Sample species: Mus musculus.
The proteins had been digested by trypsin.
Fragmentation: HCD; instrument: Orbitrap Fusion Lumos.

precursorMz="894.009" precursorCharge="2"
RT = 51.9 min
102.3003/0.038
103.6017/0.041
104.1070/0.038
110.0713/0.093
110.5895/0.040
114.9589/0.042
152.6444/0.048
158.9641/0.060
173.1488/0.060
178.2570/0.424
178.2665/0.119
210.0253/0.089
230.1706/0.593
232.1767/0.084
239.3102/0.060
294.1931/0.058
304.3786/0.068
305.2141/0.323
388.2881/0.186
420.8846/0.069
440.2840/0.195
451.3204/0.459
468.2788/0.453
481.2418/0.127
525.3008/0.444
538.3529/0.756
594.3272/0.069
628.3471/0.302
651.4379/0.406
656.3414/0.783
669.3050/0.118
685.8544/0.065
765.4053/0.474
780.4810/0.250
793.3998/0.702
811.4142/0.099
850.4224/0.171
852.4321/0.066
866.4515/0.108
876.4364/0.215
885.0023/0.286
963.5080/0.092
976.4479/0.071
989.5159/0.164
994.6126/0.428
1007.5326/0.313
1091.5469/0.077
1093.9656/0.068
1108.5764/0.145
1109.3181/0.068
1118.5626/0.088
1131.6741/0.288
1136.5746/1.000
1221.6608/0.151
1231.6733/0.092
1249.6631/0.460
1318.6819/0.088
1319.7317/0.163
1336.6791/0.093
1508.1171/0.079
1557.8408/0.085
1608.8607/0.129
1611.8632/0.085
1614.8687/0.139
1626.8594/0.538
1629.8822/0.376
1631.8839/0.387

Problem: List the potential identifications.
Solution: {"(+304.21)-YGMHTLEISK(+304.21)": "confident"}

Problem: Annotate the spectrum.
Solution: 110.0713: immonium H, 305.2141: whole tag, 440.2840: a1, 451.3204: y1, 468.2788: b1, 481.2418: internal-HTLE, 525.3008: b2, 538.3529: y2, 628.3471: a3, 651.4379: y3, 656.3414: b3, 765.4053: a4, 780.4810: y4, 793.3998: b4, 876.4364: b5-H2O, 885.0023: precursor-H2O^2, 989.5159: b6-H2O, 994.6126: y6, 1007.5326: b6, 1108.5764: a7, 1118.5626: b7-H2O, 1131.6741: y7, 1136.5746: b7, 1221.6608: a8, 1249.6631: b8, 1318.6819: b9-H2O, 1319.7317: y9